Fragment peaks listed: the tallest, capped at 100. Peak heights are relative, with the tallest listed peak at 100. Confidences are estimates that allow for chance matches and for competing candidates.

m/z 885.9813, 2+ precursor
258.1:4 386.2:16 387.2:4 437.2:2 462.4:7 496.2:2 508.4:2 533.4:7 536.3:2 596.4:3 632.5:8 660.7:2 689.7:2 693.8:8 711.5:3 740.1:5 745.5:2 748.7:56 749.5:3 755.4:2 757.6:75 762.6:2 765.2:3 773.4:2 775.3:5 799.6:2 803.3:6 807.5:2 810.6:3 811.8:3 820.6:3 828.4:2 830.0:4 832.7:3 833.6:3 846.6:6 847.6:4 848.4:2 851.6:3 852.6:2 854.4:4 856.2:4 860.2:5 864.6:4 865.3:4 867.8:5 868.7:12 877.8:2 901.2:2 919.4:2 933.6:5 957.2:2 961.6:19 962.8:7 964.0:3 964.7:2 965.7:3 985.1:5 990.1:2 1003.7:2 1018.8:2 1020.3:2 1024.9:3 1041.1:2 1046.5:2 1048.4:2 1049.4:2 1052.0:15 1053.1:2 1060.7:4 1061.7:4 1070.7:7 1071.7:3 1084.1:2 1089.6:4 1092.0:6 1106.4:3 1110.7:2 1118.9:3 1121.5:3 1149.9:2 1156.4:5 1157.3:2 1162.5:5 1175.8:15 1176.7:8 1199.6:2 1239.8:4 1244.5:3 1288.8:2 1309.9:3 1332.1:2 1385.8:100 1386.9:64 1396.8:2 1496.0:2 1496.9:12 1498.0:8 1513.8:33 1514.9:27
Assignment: (cam)-TVQPIDVDTIVASVEK
Confidence in the match: moderate
Observed mass: 1769.948 Da
What each peak is: 386.2: b3 | 387.2: b3 isotope | 462.4: y4 | 533.4: y5 | 596.4: b5 | 632.5: y6 | 711.5: b6 | 745.5: y7 | 748.7: y14-H2O 2+ | 757.6: y14 2+ | 810.6: b7 | 846.6: y8 | 961.6: y9 | 962.8: y9 isotope | 1060.7: y10 | 1175.8: y11 | 1176.7: y11 isotope | 1309.9: b12 | 1385.8: y13 | 1386.9: y13 isotope | 1396.8: b13 | 1496.9: y14-NH3 | 1498.0: y14-NH3 isotope | 1513.8: y14 | 1514.9: y14 isotope

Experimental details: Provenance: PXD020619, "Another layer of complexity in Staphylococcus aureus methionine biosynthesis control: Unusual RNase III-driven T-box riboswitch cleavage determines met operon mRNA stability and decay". Source organism: Staphylococcus aureus subsp. aureus str. Newman. Experimental condition: strain: Newman; material: cells; medium: chemically defined medium without methionine; treatment: methionine addition after methionine deprivation; dose: 10 mM methionine; time: 240 min after methionine addition; method: Orbitrap Elite, label-free. The proteins underwent trypsin digestion. Fragmentation type: CID. The fragment scans are low resolution (about ±0.5 m/z).